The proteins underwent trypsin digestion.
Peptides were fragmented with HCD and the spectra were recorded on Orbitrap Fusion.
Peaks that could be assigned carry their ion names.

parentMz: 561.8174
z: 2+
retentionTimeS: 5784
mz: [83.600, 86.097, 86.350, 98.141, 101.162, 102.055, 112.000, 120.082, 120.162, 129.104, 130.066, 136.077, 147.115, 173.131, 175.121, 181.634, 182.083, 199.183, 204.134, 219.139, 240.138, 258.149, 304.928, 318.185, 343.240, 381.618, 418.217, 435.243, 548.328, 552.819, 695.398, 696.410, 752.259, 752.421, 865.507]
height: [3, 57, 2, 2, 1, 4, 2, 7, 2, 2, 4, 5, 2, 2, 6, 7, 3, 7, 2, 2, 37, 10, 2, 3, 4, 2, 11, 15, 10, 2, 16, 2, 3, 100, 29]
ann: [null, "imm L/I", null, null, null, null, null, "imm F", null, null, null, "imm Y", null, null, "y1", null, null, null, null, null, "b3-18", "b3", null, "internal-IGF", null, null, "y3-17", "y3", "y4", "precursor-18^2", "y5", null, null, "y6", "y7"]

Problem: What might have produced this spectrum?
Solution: {"GSLIGFLPYR": "near certain"}

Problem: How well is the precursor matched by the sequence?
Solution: The calculated m/z equals 561.8189; accordingly, the error equals -2.7 ppm.